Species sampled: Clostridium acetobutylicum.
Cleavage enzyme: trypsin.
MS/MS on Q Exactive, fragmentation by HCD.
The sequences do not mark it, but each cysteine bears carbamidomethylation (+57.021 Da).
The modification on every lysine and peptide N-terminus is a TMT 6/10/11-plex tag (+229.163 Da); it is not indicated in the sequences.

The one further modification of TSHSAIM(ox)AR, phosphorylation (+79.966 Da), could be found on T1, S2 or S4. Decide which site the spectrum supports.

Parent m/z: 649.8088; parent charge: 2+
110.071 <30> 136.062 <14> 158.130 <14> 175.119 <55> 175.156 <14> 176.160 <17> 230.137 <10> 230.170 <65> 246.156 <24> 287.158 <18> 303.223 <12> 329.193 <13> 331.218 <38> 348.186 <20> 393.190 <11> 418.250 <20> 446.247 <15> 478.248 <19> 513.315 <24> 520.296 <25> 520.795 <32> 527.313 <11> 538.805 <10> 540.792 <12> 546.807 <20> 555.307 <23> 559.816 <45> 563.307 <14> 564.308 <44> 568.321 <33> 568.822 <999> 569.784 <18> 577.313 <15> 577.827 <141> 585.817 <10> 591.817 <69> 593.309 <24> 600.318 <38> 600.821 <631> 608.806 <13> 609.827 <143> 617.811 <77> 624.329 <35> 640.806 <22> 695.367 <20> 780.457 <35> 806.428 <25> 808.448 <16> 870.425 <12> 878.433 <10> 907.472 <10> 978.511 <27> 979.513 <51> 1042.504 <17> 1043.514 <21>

The answer is S4, corresponding to TSHS(ph)AIM(ox)AR. Compatible with b2 at 418.250 and b3 at 555.307: S4. Not compatible: S2. Localization to S4 is in line with b1 at 331.218, b2 at 418.250 and b3 at 555.307; localization to T1 is not.

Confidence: 99%
Ions assigned:
600.821,prec-H3PO4++
617.811,prec-CH4SO++
230.170,intact tag
175.119,y1
331.218,b1
624.329,b4-H3PO4
110.071,H immonium
246.156,y2
513.315,y5-CH4SO
555.307,b3
640.806,prec-H2O++
418.250,b2
695.367,b5-H3PO4
348.186,b5-H3PO4++
478.248,b7-H3PO4++
808.448,b6-H3PO4
577.313,y5
329.193,y3-CH4SO
870.425,y8-H3PO4
303.223,a1
527.313,a3
393.190,y3